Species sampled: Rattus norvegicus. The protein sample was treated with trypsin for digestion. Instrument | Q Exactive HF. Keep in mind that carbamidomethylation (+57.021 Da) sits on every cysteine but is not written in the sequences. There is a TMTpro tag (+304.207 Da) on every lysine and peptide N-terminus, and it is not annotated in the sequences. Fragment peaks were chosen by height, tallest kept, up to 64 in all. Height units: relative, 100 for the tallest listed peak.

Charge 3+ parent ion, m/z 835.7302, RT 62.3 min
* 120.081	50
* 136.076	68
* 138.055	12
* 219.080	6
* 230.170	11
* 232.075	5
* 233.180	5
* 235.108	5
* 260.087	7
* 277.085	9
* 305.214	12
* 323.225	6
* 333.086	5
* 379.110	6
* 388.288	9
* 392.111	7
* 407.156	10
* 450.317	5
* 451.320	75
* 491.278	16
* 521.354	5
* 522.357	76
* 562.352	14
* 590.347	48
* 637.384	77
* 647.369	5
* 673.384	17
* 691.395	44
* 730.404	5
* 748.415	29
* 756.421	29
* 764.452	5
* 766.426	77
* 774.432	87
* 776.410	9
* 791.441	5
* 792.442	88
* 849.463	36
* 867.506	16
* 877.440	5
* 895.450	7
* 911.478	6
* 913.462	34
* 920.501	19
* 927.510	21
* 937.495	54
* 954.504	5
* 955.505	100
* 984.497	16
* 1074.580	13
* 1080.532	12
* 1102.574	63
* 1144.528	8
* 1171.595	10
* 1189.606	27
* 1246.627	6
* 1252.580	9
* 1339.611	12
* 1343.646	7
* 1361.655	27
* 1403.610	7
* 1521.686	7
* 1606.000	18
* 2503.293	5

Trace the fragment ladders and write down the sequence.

At charge 3+, a precursor m/z of 835.7302 gives a neutral mass of 2504.169 Da.

y-ion ladder, read starting at the C-terminus, from H2O plus a proton (19.018):
y1 451.320: +432.302 = K(+304.21)
y2 522.357: +71.037 = A
y3 637.384: +115.027 = D
y4 766.426: +129.042 = E
y5 913.462: +147.036 = M(+15.99)
y6 984.497: +71.035 = A
y7 1144.528: +160.031 = C(+57.02)
y ion 1403.610: +259.082 = a gap that could be C(+57.02) + V, or M + Q
From the last y ion to the whole peptide (MH+): 1101.57 = a gap, left open

b series (read from the N-terminus; start 1.007, a proton):
b ion 491.278: +490.271 = a gap that could be W, or A + D, or E + G, after taking off the terminal +304.21
b ion 590.347: +99.069 = V
b ion 691.395: +101.048 = T
b ion 792.442: +101.047 = T
b ion 955.505: +163.063 = Y
b ion 1102.574: +147.069 = F
b ion 1189.606: +87.032 = S
b ion 1246.627: +57.021 = G
b ion 1361.655: +115.028 = D
b ion 1521.686: +160.031 = C(+57.02)

Result: [490.271 Da]VTTYFSGDCAM[Oxidation]EDAK, incomplete where a mass is shown.

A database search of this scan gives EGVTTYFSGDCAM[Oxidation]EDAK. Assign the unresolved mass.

- [TMTpro]-EG: calculated 490.271, observed 490.271
Peptide mass: 2504.170 Da (calculated).

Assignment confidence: 0.99
Labelled peaks:
120.081: imm(F)
136.076: imm(Y)
219.080: int. AM[Oxidation]
232.075: int. CA
235.108: int. FS
260.087: int. SGD
277.085: int. M[Oxidation]E
305.214: tag ion
333.086: int. GDC
379.110: int. CAM[Oxidation]
392.111: int. M[Oxidation]ED
407.156: int. FSGD
451.320: y1
491.278: b2
522.357: y2
562.352: a3
590.347: b3
637.384: y3
673.384: b4-H2O
691.395: b4
748.415: y4-H2O
764.452: a5
766.426: y4
774.432: b5-H2O
792.442: b5
849.463: y5-CH4SO
895.450: y5-H2O
913.462: y5
920.501: y6-CH4SO
927.510: a6
937.495: b6-H2O
955.505: b6
984.497: y6
1074.580: a7
1080.532: y7-CH4SO
1102.574: b7
1144.528: y7
1171.595: b8-H2O
1189.606: b8
1246.627: b9
1252.580: y9-CH4SO
1339.611: y10-CH4SO
1343.646: b10-H2O
1361.655: b10
1403.610: y10
1521.686: b11